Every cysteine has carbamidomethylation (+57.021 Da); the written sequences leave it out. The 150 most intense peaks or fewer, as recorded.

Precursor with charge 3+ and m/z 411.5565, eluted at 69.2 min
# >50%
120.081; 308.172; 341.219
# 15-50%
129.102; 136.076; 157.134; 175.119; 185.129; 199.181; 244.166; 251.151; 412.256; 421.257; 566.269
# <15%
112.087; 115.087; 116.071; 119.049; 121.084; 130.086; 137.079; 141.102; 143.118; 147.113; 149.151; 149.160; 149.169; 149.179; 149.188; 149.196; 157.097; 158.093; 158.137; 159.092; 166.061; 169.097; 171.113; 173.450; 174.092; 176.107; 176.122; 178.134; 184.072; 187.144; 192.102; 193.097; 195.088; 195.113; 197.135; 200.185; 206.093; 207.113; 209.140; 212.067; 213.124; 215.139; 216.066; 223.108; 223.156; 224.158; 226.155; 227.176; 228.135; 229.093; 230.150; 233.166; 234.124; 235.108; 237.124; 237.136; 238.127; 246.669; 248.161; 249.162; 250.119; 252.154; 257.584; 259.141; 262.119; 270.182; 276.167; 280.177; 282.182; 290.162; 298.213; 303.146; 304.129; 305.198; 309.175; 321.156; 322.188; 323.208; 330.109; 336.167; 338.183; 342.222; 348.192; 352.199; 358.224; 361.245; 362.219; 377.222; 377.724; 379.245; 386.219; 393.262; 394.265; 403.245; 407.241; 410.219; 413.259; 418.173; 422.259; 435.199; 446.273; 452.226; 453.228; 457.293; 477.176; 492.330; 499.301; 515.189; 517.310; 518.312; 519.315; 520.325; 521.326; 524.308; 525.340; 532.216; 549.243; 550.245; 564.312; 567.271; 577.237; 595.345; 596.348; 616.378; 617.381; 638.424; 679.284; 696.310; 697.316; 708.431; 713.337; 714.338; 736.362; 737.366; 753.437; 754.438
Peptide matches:
1) LHGLVFNNYR (confidence 99%)
Modifications: none
Chemical formula: C57H85N17O14
Monoisotopic mass: 1231.6462 Da
Precursor error: +1.2 ppm
Explained intensity: 48%
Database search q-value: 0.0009
From protein: ATP-dependent dethiobiotin synthetase BioD (bioD, Q8RET9)
Residues: 169-178
Protein's organism: Fusobacterium nucleatum
Observed mass: 1231.648 Da
Order not shown by the fragments: L1-H2
Marked peaks:
175.119  y1
338.183  y2
452.226  y3
566.269  y4
713.337  y5
251.151  b2
308.172  b3
421.257  b4
520.325  b5
158.093  y1-NH3
321.156  y2-NH3
435.199  y3-NH3
549.243  y4-NH3
696.310  y5-NH3
290.162  b3-H2O
403.245  b4-H2O
223.156  a2
280.177  a3
393.262  a4
492.330  a5
143.118  internal GL-CO
171.113  internal GL
195.088  internal HG
229.093  internal NN
234.124  internal FN-CO
262.119  internal FN
270.182  internal GLV
407.241  internal HGLV
112.087  imm R-NH3
120.081  imm F
136.076  imm Y
121.084  imm F M+1
137.079  imm Y M+1
176.122  y1 M+1
252.154  b2 M+1
309.175  b3 M+1
394.265  a4 M+1
422.259  b4 M+1
453.228  y3 M+1
521.326  b5 M+1
550.245  y4-NH3 M+1
567.271  y4 M+1
697.316  y5-NH3 M+1
714.338  y5 M+1
Probably co-isolated: TYTLHVAGLTR, 3+, precursor 411.23. Ions: y2 276.167, y4 446.273, y5 517.310, y6 616.378, y7 753.437

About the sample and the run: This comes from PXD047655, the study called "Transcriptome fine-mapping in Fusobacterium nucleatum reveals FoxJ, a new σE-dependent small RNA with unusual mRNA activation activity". The specimen is from Fusobacterium nucleatum subsp. nucleatum ATCC 23726. Recorded for this sample: strain: ATCC 23726; material: cells; genome: NZ_CP028109.1. Digestion enzyme: trypsin. Instrument and fragmentation method: Orbitrap Fusion, HCD.